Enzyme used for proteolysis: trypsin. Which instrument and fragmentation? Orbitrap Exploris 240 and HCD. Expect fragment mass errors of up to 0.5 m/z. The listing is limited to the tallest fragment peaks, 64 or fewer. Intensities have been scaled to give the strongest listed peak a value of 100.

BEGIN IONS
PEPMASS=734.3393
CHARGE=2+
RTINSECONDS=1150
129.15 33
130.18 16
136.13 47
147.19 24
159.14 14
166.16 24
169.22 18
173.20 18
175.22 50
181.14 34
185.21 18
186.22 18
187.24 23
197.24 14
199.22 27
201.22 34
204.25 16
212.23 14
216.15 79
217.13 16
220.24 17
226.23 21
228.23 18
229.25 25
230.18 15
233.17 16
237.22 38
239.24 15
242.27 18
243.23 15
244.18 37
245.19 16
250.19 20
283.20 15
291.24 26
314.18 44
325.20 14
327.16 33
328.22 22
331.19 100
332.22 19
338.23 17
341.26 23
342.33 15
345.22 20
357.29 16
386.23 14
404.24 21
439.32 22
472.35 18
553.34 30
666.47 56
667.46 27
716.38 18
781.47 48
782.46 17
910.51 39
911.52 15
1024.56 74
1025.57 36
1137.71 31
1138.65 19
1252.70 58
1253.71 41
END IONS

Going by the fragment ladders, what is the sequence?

The precursor ion at m/z 734.3393 carries charge 2+, so its neutral mass is 1466.664 Da.

y ions: C-terminus first, starting mass water plus a proton (19.018):
y1 175.22: +156.20 = R
y2 338.23: +163.01 = Y
y3 439.32: +101.09 = T
y4 553.34: +114.02 = N
y5 666.47: +113.13 = L/I
y6 781.47: +115.00 = D
y7 910.51: +129.04 = E
y8 1024.56: +114.05 = N
y9 1137.71: +113.15 = L/I
y10 1252.70: +114.99 = D
Final y -> MH+: 214.97 = a mass that would fit K/Q + S, or N + T

With a proton (1.007) as the starting point, the b ladder from the N-terminus reads:
b2 216.15: +215.14 = a mass that would fit K/Q + S, or N + T
b3 331.19: +115.04 = D

These singly charged ions give only part of the sequence: (215.14 Da)DLNEDLNTYR. Mass does not tell L from I, so L stands for either.

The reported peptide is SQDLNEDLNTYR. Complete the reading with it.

215.14 Da is SQ, whose residues add up to 215.091.
Total: 1466.664 Da calculated, 1466.664 Da from the precursor.

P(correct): 99%
Peaks accounted for:
mz,ion
136.13,immonium Y
175.22,y1+
199.22,b2-NH3+
216.15,b2+
314.18,b3-NH3+
331.19,b3+
338.23,y2+
439.32,y3+
553.34,y4+
666.47,y5+
667.46,y5+ M+1
781.47,y6+
782.46,y6+ M+1
910.51,y7+
911.52,y7+ M+1
1024.56,y8+
1025.57,y8+ M+1
1137.71,y9+
1138.65,y9+ M+1
1252.70,y10+
1253.71,y10+ M+1